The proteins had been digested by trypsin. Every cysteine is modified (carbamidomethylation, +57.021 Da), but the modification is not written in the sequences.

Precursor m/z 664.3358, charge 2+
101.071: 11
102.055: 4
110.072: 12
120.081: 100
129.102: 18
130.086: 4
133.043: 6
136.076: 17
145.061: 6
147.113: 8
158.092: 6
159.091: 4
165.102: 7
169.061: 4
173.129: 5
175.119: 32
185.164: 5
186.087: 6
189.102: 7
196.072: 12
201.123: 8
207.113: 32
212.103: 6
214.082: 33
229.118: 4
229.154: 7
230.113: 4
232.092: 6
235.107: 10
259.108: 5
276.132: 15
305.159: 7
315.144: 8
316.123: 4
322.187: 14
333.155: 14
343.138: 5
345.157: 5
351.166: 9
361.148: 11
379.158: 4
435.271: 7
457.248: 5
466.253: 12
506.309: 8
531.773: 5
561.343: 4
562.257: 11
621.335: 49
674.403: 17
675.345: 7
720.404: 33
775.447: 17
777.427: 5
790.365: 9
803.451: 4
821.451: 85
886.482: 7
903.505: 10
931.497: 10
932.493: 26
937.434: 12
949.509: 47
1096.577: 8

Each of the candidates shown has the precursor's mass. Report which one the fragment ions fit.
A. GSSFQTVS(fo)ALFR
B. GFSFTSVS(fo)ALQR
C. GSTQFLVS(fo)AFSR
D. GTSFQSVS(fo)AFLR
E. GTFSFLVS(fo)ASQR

GSSFQTVS(fo)ALFR, option A.

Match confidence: probable, 90%
Interpreted peaks:
  120.081 imm. F
  821.451 y7
  621.335 y5
  949.509 y8
  720.404 y6
  214.082 b3-18
  175.119 y1
  207.113 internal SF-28
  276.132 internal FQ
  322.187 y2
  466.253 y8-18^2+
  101.071 imm. Q
  361.148 b4-18
  235.107 internal SF
  931.497 y8-18
  351.166 a4
  506.309 y4
  201.123 internal TV
  1096.577 y9
  435.271 y3
  305.159 y2-17
  145.061 b2
  212.103 internal QT-18
  232.092 b3
  158.092 y1-17
  173.129 internal TV-28
  379.158 b4
  230.113 internal QT